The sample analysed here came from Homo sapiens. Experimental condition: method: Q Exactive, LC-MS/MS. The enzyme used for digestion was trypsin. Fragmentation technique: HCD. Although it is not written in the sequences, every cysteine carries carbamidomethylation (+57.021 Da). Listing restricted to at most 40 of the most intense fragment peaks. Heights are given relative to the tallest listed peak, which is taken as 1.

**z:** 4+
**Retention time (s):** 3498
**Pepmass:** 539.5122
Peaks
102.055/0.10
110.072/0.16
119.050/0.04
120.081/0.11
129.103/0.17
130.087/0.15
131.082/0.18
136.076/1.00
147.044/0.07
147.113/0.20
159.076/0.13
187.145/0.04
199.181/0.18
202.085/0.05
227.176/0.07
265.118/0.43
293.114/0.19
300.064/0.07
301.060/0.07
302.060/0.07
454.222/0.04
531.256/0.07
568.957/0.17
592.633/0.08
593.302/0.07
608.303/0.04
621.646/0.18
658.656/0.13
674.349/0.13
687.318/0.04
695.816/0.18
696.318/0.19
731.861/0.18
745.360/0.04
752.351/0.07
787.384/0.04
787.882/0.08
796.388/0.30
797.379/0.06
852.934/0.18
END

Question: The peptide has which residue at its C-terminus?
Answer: It is lysine (K).

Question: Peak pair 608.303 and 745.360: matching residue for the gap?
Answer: The difference is 137.057, which corresponds to histidine (H), residue mass 137.059.

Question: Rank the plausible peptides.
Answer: YESALEDLHSKHHCSTLK
How sure: firm, 99%
Also possible: -

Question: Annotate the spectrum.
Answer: 147.113 y1 | 608.303 y5 | 745.360 y6 | 674.349 y11^2 | 731.861 y12^2 | 796.388 y13^2 | 531.256 y13^3 | 852.934 y14^2 | 568.957 y14^3 | 592.633 y15^3 | 621.646 y16^3 | 293.114 b2 | 129.103 y1-18 | 130.087 y1-17 | 787.384 y13-18^2 | 787.882 y13-17^2 | 265.118 a2 | 131.082 internal SA-28 | 159.076 internal SA | 102.055 imm. E | 110.072 imm. H | 136.076 imm. Y

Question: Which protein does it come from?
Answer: Aldehyde oxidase (AOX1, Q06278), residues 549 to 566.

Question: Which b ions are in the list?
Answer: b2.